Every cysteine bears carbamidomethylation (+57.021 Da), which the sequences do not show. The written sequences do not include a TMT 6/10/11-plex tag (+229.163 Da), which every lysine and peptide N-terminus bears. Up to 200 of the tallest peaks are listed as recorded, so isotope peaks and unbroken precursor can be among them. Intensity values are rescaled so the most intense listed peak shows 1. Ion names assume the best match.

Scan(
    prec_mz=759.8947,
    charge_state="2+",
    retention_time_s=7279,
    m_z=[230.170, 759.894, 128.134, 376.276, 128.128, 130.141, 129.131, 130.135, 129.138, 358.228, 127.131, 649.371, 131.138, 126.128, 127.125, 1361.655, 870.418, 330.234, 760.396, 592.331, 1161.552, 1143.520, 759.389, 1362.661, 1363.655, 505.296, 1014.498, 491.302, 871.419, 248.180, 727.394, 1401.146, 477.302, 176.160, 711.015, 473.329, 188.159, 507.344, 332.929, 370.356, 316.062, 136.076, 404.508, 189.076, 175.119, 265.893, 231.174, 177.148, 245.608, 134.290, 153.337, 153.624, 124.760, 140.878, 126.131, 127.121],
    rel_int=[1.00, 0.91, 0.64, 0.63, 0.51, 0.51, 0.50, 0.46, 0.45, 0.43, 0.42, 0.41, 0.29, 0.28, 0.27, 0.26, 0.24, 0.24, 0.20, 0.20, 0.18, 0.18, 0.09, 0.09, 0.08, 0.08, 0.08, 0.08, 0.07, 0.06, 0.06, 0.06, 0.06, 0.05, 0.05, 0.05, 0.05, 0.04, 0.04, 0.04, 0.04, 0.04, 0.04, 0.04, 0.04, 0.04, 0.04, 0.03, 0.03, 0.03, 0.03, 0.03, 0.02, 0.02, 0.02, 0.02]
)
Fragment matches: 376.276 is y_1, 491.302 is y_2, 649.371 is y_4, 1014.498 is y_7, 1161.552 is y_8, 358.228 is b_1, 505.296 is b_2, 592.331 is b_3, 870.418 is b_5, 1143.520 is b_8, 330.234 is a_1, 477.302 is a_2, 759.894 is precursor++, 136.076 is imm Y, 230.170 is cleaved tag, 126.128 is reporter, 126.131 is reporter, 127.121 is reporter, 127.125 is reporter, 127.131 is reporter, 128.128 is reporter, 128.134 is reporter, 129.131 is reporter, 129.138 is reporter, 130.135 is reporter, 130.141 is reporter, 131.138 is reporter, 231.174 is cleaved tag isotope, 760.396 is precursor++ isotope, 871.419 is b_5 isotope
ID: QFSYDGTDK - high
PTMs: only the fixed ones | Formula: C62[13C]8H105N13[15N]2O22 | Calculated mass: 1517.7768 Da | Mass error: -1.3 ppm | Share of listed intensity explained: 87% | Bonds covered: 6 of 8 | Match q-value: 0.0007 | Observed mass: 1517.775 Da | Residues whose order the peaks leave open: Y4-D5, G6-T7

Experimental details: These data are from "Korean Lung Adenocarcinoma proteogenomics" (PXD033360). Sample source (organism): Homo sapiens. For digestion, trypsin was used. Which instrument and fragmentation? Q Exactive and HCD.